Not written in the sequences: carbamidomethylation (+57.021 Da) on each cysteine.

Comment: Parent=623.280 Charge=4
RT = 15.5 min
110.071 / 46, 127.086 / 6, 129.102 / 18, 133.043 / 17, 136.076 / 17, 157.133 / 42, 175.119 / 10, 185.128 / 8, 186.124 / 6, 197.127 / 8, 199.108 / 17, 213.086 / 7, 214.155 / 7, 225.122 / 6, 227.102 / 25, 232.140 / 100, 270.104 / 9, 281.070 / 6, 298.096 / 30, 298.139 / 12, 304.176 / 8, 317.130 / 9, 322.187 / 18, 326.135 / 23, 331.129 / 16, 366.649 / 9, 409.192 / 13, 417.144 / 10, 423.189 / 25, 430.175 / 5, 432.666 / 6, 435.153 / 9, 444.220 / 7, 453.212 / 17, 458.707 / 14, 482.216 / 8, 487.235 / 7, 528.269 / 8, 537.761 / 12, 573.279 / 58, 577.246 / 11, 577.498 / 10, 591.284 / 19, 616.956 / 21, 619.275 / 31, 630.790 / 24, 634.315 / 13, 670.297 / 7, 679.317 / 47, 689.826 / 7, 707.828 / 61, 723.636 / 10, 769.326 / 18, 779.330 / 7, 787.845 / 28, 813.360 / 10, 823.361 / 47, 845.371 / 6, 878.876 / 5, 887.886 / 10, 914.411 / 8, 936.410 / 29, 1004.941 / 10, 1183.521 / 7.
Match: ALHCHPEACGPDATCVNRPDGR (90%)
Molecular formula: C99H156N36O34S3; From protein: Basement membrane-specific heparan sulfate proteoglycan core protein (HSPG2, P98160); Protein positions: 3885-3906; Organism: Homo sapiens; Observed mass: 2489.091 Da
Fragment ions: 110.071: immonium H | 133.043: immonium C(cam) | 157.133: a2 | 175.119: y1 | 185.128: b2 | 199.108: PE-CO internal | 213.086: PD internal | 227.102: PE internal | 232.140: y2 | 270.104: HC-CO internal | 298.096: HC internal | 298.139: PEA internal | 304.176: b3-H2O | 322.187: b3 | 423.189: b7++ | 435.153: HCH internal | 444.220: y4 | 453.212: y12+++ | 458.707: b8++ | 482.216: b4 | 487.235: y8++ | 537.761: y9++ | 573.279: y10++ | 577.246: y20++++ | 577.498: y20++++ 13C | 591.284: a5 | 619.275: b5 | 630.790: y11++ | 670.297: y18+++ | 679.317: y12++ | 707.828: y13++ | 723.636: y19+++ | 769.326: y20+++ | 779.330: y14-NH3++ | 787.845: y14++ | 823.361: y15++ | 845.371: b7 | 878.876: y16-H2O++ | 887.886: y16++ | 936.410: y17++ | 1004.941: y18++

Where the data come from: The biological material was derived from Homo sapiens. Experimental condition: material: urine; clinical group: healthy; extract: protein fraction (ultrafiltration retentate, digested); fraction: fraction 7-9; method: LC-MS/MS, Q Exactive. Precursor fragmentation: HCD.